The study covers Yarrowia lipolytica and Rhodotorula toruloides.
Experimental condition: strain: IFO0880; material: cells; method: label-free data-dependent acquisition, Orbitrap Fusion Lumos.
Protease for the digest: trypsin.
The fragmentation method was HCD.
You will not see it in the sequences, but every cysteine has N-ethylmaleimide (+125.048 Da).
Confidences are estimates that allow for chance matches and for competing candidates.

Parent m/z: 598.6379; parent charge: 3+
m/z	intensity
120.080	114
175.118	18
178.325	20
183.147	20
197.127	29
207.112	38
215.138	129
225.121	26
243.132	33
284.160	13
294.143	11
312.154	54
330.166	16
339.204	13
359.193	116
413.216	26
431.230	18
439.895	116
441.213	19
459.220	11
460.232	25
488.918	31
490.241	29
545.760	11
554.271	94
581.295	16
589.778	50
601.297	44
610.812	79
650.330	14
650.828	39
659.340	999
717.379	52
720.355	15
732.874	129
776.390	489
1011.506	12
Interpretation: ELSFPLQFDTRPGMR
Reliability: very strong
PTMs: none
Precursor mass error: -0.7 ppm
Matched intensity: 86%
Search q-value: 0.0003
Precursor neutral mass: 1792.892 Da
Stretches of unproven order: E1-L2, F8-D9, T10-R11, P12-M14
What each peak is:
120.080	114	F immonium
175.118	18	y(1)
178.325	20	n/a
183.147	20	n/a
197.127	29	n/a
207.112	38	n/a
215.138	129	a(2)
225.121	26	b(2)-H2O
243.132	33	b(2)
284.160	13	n/a
294.143	11	n/a
312.154	54	b(3)-H2O
330.166	16	b(3)
339.204	13	internal PLQ
359.193	116	y(6)++
413.216	26	n/a
431.230	18	n/a
439.895	116	n/a
441.213	19	n/a
459.220	11	b(4)-H2O
460.232	25	y(4)
488.918	31	y(12)+++
490.241	29	y(8)++
545.760	11	y(9)-NH3++
554.271	94	y(9)++
581.295	16	n/a
589.778	50	n/a
601.297	44	internal PLQFD
610.812	79	y(10)++
650.330	14	y(11)-H2O++
650.828	39	y(11)-NH3++
659.340	999	y(11)++
717.379	52	y(6)
720.355	15	n/a
732.874	129	y(12)++
776.390	489	y(13)++
1011.506	12	n/a